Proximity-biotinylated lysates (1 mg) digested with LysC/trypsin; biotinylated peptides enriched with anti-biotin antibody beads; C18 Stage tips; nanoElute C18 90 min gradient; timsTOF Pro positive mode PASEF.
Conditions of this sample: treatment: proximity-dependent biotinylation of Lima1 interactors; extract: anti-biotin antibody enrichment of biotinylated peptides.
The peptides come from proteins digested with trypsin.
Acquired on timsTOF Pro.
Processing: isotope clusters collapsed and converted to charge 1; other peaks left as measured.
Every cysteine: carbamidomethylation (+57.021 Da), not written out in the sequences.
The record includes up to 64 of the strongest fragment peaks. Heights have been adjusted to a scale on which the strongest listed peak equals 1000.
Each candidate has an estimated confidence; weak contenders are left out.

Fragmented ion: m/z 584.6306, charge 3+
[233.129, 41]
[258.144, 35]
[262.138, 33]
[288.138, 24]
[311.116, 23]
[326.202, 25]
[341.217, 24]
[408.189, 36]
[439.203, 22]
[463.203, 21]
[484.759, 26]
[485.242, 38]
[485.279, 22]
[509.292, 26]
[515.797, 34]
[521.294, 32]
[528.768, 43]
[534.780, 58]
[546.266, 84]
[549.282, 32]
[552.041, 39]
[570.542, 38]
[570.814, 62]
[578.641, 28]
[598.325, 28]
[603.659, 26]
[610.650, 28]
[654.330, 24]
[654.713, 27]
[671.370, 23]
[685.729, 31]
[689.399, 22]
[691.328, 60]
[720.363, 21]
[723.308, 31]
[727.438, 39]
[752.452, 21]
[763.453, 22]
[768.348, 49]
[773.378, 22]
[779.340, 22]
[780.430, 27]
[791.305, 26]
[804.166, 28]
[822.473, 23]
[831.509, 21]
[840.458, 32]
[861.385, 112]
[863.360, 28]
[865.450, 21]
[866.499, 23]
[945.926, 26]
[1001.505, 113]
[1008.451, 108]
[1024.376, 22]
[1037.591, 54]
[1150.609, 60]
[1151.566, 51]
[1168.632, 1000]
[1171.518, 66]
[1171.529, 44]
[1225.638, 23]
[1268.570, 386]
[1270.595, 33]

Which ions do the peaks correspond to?
262.14 -> y2 +DK | 546.27 -> y4 +HF | 861.39 -> y6 +WE | 1008.45 -> y7 +F | 1171.52 -> y8 +Y | 1268.57 -> y9 +P | 691.33 -> y10(2+) +L | 258.14 -> internal SVA | 408.19 -> internal PYF | 723.31 -> internal PYFWE

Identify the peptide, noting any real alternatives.
LSVALPYFWEHFDK
ID confidence: 99%

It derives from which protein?
Elongation factor 1-gamma (Eef1g, Q9D8N0), residues 303 to 316.

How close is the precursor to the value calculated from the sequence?
m/z calculated: 584.6312. Resulting error: -1.1 ppm.

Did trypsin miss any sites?
No missed sites.

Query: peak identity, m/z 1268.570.
m/z 1268.570 corresponds to y9, i.e. the last 9 residues (PYFWEHFDK), charge 1+.